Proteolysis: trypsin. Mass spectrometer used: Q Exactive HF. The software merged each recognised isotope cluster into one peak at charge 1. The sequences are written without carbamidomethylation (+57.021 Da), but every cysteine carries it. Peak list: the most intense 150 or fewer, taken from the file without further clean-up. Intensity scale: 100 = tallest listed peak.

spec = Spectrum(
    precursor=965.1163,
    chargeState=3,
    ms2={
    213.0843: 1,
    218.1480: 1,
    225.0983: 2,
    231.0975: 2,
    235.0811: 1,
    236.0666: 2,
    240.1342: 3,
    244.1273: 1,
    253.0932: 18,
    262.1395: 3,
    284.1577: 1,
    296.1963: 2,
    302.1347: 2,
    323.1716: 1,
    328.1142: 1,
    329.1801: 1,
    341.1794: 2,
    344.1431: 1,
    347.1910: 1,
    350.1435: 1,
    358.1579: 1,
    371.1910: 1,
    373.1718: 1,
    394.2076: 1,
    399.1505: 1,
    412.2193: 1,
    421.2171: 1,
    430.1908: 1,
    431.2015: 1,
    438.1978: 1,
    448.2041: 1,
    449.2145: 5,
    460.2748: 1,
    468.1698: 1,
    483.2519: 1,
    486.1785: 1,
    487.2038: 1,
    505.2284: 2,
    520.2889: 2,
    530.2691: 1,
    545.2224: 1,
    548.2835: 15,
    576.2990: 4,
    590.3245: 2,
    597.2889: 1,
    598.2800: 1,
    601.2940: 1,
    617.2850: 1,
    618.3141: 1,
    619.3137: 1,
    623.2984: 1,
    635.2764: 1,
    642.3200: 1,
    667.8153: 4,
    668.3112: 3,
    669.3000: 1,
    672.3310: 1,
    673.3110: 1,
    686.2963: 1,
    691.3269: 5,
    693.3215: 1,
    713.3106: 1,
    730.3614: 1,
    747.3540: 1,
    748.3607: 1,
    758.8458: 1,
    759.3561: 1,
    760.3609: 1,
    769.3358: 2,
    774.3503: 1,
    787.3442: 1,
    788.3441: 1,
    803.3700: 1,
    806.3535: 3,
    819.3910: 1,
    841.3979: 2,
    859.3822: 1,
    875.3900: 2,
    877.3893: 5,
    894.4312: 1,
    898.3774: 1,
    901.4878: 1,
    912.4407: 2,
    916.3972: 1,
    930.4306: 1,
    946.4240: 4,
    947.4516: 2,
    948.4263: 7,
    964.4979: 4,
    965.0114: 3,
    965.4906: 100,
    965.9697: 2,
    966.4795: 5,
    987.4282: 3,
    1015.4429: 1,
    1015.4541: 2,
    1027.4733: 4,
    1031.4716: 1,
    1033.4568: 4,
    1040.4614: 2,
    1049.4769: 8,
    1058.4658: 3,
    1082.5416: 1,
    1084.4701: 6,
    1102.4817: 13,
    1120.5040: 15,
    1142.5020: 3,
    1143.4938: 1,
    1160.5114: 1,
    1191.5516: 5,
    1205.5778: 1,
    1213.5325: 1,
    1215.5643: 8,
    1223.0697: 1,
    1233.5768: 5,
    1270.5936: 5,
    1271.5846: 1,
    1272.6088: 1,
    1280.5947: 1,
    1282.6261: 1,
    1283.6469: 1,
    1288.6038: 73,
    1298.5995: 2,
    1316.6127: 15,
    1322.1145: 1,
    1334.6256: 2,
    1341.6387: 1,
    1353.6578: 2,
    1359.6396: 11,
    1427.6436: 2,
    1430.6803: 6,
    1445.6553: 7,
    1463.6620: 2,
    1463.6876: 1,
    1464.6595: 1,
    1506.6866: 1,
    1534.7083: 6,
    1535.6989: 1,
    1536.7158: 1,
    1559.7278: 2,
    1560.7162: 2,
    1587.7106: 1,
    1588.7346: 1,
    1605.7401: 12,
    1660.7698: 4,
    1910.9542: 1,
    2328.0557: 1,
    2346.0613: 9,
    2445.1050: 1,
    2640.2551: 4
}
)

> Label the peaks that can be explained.
y2+ at 262.1395 | y4+ at 448.2041 | y5+ at 576.2990 | y6+ at 691.3269 | y7+ at 806.3535 | y8+ at 877.3893 | y9+ at 948.4263 | y10+ at 1049.4769 | y12+ at 1191.5516 | y13+ at 1288.6038 | y14+ at 1359.6396 | y15+ at 1430.6803 | y16+ at 1559.7278 | y17+ at 1660.7698 | y24+ at 2346.0613 | y25+ at 2445.1050 | y25++ at 1223.0697 | y26++ at 1272.6088 | b2+ at 253.0932 | b3+ at 350.1435 | b4+ at 449.2145 | b5+ at 548.2835 | b6++ at 323.1716 | b7+ at 760.3609 | b8+ at 875.3900 | b8++ at 438.1978 | b9+ at 946.4240 | b10+ at 1033.4568 | b12+ at 1233.5768 | b12++ at 617.2850 | b13+ at 1334.6256 | b13++ at 667.8153 | b14+ at 1463.6620 | b15+ at 1534.7083 | b16+ at 1605.7401 | b16++ at 803.3700 | b27++ at 1316.6127 | y2-H2O+ at 244.1273 | y4-H2O+ at 430.1908 | y6-H2O+ at 673.3110 | y7-H2O+ at 788.3441 | y8-H2O+ at 859.3822 | y10-H2O+ at 1031.4716 | y13-H2O+ at 1270.5936 | y14-H2O+ at 1341.6387 | y24-H2O+ at 2328.0557 | b2-H2O+ at 235.0811 | b4-H2O+ at 431.2015 | b5-H2O+ at 530.2691 | b10-H2O+ at 1015.4429 | b11-H2O+ at 1102.4817 | b12-H2O+ at 1215.5643 | b14-H2O+ at 1445.6553 | b15-H2O++ at 758.8458 | a2+ at 225.0983 | a4+ at 421.2171 | a5+ at 520.2889 | a12+ at 1205.5778 | internal TE at 231.0975 | internal AAP at 240.1342 | internal PVV at 296.1963 | internal TEA at 302.1347 | internal PDD at 328.1142 | internal PAAT at 341.1794 | internal TEAA at 373.1718 | internal PDDA at 399.1505 | internal PAATA at 412.2193 | b13++ isotope at 668.3112 | b14+ isotope at 1464.6595 | b15+ isotope at 1535.6989

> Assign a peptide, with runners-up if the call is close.
  DHPVVPDDASSLTEAAPAATAADDKADDK, very high, 99%

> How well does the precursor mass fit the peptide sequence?
Theory gives m/z 965.1160; the error is then +0.3 ppm.